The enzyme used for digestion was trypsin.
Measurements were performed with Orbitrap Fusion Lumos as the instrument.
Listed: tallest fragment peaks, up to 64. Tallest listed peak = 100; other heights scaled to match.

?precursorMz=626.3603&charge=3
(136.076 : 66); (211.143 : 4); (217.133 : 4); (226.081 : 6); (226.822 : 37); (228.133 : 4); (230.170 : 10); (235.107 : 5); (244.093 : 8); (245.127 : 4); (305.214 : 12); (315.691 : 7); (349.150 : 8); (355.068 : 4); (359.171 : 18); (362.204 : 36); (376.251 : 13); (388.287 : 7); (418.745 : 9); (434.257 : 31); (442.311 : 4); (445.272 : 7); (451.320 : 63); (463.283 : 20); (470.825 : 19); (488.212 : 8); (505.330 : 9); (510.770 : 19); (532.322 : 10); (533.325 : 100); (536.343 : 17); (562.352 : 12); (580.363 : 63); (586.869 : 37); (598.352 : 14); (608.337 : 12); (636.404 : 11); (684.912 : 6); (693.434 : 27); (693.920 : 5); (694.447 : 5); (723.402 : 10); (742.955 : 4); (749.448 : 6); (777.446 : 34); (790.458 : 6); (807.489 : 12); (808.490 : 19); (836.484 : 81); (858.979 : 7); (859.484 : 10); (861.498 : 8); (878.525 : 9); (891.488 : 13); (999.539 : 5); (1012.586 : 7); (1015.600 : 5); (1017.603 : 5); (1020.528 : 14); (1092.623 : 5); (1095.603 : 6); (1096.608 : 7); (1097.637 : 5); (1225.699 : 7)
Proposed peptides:
#1 [+304.2071]-ASYPLYANLEK[+304.2071]	99%
Intensity explained: 43% | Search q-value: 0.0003 | Neutral mass: 1876.059 Da
Annotation:
y1 451.32
y2 580.36
y4 807.49
y5 878.53
b1 376.25
b2 463.28
b4 723.40
b5 836.48
b6 999.54
y2-H2O 562.35
y4-NH3 790.46
y5-NH3 861.50
b2-H2O 445.27
b3-H2O 608.34
a3 598.35
a5 808.49
internal PL 211.14
internal NL 228.13
internal YA 235.11
internal YAN 349.15
imm. Y 136.08
whole tag 305.21